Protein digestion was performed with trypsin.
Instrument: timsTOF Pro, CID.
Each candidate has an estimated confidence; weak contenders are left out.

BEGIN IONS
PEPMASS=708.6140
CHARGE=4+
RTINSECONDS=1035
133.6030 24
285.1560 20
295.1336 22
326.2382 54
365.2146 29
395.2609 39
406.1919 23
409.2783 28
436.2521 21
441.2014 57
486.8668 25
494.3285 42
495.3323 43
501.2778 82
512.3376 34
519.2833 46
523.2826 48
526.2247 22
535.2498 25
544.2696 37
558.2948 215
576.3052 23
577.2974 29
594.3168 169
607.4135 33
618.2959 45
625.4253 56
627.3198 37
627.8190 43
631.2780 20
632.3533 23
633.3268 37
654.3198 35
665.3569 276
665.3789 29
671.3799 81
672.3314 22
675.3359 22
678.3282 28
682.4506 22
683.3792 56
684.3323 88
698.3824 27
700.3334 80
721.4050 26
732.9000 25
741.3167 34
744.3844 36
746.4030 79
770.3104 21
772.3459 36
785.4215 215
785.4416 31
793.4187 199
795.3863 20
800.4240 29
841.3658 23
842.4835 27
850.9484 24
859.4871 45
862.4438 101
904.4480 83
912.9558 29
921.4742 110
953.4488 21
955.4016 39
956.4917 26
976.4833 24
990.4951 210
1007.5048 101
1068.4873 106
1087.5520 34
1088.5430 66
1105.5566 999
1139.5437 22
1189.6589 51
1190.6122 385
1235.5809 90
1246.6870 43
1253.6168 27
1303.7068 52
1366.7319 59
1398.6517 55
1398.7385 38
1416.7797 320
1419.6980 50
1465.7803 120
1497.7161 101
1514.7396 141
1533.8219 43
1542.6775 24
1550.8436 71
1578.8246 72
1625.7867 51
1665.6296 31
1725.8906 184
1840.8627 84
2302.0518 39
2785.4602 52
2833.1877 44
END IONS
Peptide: VLLSVLGNHQGAGFANFPSQQAASAFAK with an M+1 precursor
Match confidence: 80%
Other possibilities: VLLSVLGNHQGAGFAN(+0.98)FPSQQAASAFAK, 5%; anything else, 15%
Measured neutral mass: 2830.427 Da (M+1 peak)
Fragment matches for the first candidate: 285.16 int(LGN), 326.24 b3, 365.21 y3, 395.26 b4-H2O, 436.25 y4, 494.33 b5-H2O, 512.34 b5, 523.28 y5, 544.27 y11-H2O++, 576.31 y6-H2O, 577.30 y6-NH3, 594.32 y6, 607.41 b6-H2O, 618.30 y12-NH3++, 625.43 b6, 665.36 y7, 682.45 b7, 732.90 b15++, 793.42 y8, 904.45 y9-NH3, 921.47 y9, 990.50 y10-H2O, 1087.55 y11-H2O, 1088.54 y11-NH3, 1105.56 y11, 1189.66 b12, 1235.58 y12-NH3, 1246.69 b13, 1419.70 y14-H2O, 1578.82 b16, 1725.89 b17, 2302.05 y23-NH3